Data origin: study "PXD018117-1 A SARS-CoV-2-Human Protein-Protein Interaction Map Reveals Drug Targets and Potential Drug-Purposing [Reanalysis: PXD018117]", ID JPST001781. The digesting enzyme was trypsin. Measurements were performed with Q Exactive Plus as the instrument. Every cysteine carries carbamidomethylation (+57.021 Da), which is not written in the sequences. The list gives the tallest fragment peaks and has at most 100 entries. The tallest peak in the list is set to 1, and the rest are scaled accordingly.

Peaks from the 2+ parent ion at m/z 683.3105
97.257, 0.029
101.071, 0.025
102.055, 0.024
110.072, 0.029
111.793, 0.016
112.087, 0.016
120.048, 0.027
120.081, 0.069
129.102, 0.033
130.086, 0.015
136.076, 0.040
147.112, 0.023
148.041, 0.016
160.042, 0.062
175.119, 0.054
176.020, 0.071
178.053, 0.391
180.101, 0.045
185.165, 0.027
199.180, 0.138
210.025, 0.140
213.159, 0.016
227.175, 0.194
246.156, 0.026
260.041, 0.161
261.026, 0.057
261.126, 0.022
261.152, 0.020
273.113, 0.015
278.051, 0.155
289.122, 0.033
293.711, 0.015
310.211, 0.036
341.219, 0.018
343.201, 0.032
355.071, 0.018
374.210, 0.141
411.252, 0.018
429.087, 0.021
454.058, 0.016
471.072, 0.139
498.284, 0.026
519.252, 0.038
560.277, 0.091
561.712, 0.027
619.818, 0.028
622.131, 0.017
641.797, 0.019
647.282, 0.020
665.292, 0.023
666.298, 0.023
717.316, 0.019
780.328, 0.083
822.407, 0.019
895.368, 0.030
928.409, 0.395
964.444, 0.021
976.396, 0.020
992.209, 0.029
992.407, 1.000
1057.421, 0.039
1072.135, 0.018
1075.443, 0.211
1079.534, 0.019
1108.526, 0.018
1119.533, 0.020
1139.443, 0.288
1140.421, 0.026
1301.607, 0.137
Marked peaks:
  992.407 y8
  928.409 y8-CH4SO
  1139.443 y9
  1075.443 y9-CH4SO
  227.175 b2
  374.210 b3
  199.180 a2
  780.328 y6
  175.119 y1
  519.252 y4
  310.211 b3-CH4SO
  561.712 y9-NH3++
  101.071 imm Q
  102.055 imm E
  112.087 imm R-NH3
Assignment: LLM[Oxidation]PDNM[Oxidation]SQER (prob. 99%)
PTMs: oxidation on M3 and oxidation on M7 | Elemental formula: C54H92N16O21S2 | Bonds covered: 5 of 10 | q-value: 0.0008 | Neutral mass: 1364.606 Da | Order taken from the database: P4-D5, N6-M7, S8-E10